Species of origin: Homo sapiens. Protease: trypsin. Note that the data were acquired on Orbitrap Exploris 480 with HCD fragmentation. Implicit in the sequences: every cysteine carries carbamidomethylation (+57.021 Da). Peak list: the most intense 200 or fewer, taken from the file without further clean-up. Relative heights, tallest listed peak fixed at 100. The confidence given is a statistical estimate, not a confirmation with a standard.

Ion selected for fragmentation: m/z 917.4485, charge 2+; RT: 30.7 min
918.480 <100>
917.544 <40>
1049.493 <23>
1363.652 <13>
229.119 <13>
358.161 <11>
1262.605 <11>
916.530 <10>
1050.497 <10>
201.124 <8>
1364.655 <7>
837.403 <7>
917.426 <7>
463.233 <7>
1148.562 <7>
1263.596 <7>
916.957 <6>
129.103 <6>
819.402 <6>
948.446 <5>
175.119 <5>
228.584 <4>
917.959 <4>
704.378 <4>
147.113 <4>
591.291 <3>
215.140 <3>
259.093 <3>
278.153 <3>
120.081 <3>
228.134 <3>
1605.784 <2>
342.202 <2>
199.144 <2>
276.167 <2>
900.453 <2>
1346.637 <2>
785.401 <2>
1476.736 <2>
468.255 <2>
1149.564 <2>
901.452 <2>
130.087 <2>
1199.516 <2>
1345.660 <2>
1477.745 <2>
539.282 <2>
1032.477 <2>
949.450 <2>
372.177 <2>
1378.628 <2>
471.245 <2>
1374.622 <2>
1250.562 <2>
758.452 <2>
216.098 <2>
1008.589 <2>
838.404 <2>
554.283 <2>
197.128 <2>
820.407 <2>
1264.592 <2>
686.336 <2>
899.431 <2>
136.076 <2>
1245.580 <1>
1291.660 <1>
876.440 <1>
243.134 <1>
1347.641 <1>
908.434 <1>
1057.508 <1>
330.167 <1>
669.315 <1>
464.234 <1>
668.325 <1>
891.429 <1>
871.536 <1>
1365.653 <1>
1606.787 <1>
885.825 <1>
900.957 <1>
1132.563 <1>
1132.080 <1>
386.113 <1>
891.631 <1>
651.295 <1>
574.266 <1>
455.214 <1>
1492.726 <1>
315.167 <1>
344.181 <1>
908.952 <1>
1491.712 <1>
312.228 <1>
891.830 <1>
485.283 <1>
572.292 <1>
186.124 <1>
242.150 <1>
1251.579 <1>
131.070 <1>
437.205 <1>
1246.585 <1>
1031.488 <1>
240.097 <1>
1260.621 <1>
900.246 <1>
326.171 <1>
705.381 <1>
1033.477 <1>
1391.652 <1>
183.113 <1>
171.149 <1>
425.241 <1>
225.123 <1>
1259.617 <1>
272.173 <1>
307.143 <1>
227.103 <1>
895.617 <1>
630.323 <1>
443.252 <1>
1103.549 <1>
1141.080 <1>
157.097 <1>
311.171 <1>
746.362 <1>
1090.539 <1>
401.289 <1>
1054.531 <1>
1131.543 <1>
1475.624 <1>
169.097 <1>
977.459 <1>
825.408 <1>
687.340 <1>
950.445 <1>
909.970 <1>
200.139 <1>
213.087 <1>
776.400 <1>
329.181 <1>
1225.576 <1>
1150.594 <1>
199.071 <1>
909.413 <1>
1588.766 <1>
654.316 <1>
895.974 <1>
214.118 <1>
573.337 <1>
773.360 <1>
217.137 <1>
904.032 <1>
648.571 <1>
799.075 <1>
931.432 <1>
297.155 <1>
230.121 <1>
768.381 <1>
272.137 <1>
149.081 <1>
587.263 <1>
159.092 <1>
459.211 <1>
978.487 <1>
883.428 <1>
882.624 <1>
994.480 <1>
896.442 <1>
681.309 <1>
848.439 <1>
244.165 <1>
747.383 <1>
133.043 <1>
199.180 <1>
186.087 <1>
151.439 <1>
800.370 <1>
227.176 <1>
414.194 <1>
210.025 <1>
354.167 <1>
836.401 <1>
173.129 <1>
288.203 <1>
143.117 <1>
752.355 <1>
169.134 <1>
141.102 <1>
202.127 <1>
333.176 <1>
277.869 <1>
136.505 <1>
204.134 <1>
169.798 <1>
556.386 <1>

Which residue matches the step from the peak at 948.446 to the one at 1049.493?
The interval measures 101.047 and matches threonine (T), residue mass 101.048.

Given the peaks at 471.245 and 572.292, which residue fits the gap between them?
Gap: 101.047 | Match: threonine (T) | Residue mass: 101.048

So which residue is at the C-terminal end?
Lysine (K)

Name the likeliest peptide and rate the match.
1) VEELTNVTEDLQGQMK, 0.99

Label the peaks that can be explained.
y1: 147.113
y2: 278.153
y4: 463.233
y5: 591.291
y6: 704.378
y7: 819.402
y8: 948.446
y9: 1049.493
y10: 1148.562
y11: 1262.605
y12: 1363.652
y13: 1476.736
y14: 1605.784
b2: 229.119
b3: 358.161
b4: 471.245
b5: 572.292
b6: 686.336
b7: 785.401
y1-H2O: 129.103
y1-NH3: 130.087
y5-NH3: 574.266
y9-H2O: 1031.488
y10-NH3: 1131.543
y11-NH3: 1245.580
y12-NH3: 1346.637
y14-NH3: 1588.766
b5-H2O: 554.283
b6-H2O: 668.325
b6-NH3: 669.315
b7-NH3: 768.381
a2: 201.124
a3: 330.167
a4: 443.252
internal QG: 186.087
internal NV-CO: 186.124
internal LT-H2O: 197.128
internal NV: 214.118
internal LT: 215.140
internal TN: 216.098
internal EL-H2O: 225.123
internal LQ: 242.150
internal EL: 243.134
internal EE: 259.093
internal TNV-H2O: 297.155
internal LTN-H2O: 311.171
internal TNV: 315.167
internal ELT-H2O: 326.171
internal LTN: 329.181
internal ELT: 344.181
internal EEL-H2O: 354.167
internal EEL: 372.177
internal TEDL: 459.211
a2 M+1: 202.127
b2 M+1: 230.121
y4 M+1: 464.234
b6 M+1: 687.340
y6 M+1: 705.381
y7 M+1: 820.407
y8 M+1: 949.450
y8 M+2: 950.445
y9 M+1: 1050.497
y10 M+1: 1149.564
y11-NH3 M+1: 1246.585
y12-NH3 M+1: 1347.641
y12 M+1: 1364.655
y12 M+2: 1365.653
y13 M+1: 1477.745
y14 M+1: 1606.787